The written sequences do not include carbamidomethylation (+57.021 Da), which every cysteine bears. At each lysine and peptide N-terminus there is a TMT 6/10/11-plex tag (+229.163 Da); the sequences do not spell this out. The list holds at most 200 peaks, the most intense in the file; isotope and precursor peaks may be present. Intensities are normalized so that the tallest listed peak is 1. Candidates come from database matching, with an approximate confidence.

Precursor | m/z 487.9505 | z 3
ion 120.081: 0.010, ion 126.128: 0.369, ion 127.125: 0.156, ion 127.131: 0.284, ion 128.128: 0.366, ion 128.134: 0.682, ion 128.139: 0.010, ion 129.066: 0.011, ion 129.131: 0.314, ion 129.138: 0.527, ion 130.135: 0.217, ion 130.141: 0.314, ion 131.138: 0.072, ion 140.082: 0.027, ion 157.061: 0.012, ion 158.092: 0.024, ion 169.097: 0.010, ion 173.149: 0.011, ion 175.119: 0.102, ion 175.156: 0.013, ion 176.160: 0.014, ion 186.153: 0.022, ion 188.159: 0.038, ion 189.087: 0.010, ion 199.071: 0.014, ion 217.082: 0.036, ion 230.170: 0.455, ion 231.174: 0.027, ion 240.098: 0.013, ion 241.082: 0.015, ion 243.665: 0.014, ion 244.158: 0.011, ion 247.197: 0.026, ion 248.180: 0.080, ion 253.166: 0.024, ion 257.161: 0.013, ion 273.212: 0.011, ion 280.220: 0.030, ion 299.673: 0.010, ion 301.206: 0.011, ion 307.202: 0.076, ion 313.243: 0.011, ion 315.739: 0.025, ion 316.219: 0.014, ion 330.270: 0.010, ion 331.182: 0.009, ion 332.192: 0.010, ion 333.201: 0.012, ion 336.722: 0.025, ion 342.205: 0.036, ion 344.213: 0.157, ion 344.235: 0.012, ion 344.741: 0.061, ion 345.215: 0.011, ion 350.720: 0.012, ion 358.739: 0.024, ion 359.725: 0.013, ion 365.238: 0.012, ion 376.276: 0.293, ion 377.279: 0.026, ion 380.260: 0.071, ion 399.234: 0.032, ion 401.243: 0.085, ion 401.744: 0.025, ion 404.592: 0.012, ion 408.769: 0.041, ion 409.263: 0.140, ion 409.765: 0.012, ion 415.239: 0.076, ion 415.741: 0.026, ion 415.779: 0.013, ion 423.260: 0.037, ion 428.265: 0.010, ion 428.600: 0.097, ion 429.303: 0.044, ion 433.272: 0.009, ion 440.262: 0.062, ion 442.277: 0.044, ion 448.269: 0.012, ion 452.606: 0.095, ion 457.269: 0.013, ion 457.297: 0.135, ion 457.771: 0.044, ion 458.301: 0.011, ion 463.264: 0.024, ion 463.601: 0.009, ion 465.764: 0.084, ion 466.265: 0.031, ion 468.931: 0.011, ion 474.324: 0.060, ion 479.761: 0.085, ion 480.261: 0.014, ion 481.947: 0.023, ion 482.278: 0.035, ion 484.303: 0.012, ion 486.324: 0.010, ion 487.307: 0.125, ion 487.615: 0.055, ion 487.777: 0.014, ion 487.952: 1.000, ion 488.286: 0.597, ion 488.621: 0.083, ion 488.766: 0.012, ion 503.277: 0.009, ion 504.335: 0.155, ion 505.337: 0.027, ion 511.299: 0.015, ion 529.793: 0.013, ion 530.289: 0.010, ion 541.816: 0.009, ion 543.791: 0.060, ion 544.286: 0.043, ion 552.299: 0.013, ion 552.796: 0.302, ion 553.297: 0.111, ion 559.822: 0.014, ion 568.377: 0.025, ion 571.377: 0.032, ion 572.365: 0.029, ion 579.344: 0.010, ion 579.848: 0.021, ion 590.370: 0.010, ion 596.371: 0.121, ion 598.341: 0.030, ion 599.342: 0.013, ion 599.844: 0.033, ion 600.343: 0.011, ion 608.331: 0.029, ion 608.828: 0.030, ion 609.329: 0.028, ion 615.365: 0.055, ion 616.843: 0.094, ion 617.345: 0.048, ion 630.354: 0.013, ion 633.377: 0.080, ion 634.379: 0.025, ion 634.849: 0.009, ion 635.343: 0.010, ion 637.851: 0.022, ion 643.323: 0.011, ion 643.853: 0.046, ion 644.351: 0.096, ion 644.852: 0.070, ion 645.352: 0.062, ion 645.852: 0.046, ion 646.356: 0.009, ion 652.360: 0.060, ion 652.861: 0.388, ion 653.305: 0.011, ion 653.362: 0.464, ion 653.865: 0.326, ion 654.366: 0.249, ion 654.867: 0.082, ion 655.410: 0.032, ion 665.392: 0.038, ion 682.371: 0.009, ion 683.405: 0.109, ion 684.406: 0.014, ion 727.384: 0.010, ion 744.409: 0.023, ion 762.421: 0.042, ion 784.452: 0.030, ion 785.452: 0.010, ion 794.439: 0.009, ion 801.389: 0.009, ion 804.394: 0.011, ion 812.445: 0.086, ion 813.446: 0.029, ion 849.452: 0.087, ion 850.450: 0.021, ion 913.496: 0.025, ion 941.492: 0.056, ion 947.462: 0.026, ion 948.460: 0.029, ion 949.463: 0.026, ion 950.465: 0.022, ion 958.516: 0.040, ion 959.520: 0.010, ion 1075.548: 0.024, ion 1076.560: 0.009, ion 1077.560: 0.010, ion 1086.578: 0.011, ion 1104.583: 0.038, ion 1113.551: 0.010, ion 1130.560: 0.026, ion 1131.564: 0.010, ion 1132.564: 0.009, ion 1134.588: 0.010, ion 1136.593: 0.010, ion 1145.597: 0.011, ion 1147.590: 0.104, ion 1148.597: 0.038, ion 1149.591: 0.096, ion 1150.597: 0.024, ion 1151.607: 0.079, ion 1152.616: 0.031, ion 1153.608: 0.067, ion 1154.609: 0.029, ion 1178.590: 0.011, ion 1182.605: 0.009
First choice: NLRSEEQK, probability 99%
PTMs: only the fixed ones | Formula: C56[13C]8H110N16[15N]2O20 | Monoisotopic mass: 1460.8353 Da | Explained intensity: 56% | Bond coverage: 7 of 7 | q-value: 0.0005 | Protein's organism: Homo sapiens
Labelled peaks: 487.952 precursor+++; 128.134 reporter; 488.286 precursor+++ isotope; 129.138 reporter; 230.170 whole tag; 126.128 reporter; 128.128 reporter; 129.131 reporter; 130.141 reporter; 376.276 y1; 127.131 reporter; 130.135 reporter; 344.213 b1; 127.125 reporter; 504.335 y2; 457.297 b2; 596.371 b3-NH3; 683.405 b4-NH3; 849.452 y5; 812.445 b5-NH3; 479.761 b6++; 488.621 precursor+++ 2nd isotope; 633.377 y3; 307.202 b3++; 415.239 b5++; 131.138 reporter; 543.791 b7++; 941.492 b6-NH3; 615.365 y3-H2O; 429.303 a2; 762.421 y4; 958.516 b6; 342.205 b4-NH3++; 482.278 precursor-NH3+++; 813.446 b5-NH3 isotope; 231.174 whole tag isotope; 505.337 y2 isotope; 415.741 b5++ isotope; 377.279 y1 isotope; 634.379 y3 isotope; 481.947 precursor-H2O+++; 744.409 y4-H2O; 850.450 y5 isotope; 559.822 y7++; 684.406 b4-NH3 isotope; 480.261 b6++ isotope; 316.219 a1; 350.720 b4++; 244.158 y2-NH3++; 345.215 b1 isotope; 458.301 b2 isotope; 1086.578 b7; 959.520 b6 isotope; 486.324 y2-H2O; 128.139 reporter; 503.277 y6++

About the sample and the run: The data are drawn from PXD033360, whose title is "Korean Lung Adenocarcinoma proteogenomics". This sample is of Homo sapiens origin. Conditions of this sample: material: lung tissue; clinical group: never-smoker lung adenocarcinoma without EGFR or ALK alteration; extract: tryptic peptides, high-pH reversed-phase fraction, global proteome; fraction: 12. The protein sample was treated with trypsin for digestion. The measurements used Q Exactive as the mass spectrometer and HCD for fragmentation.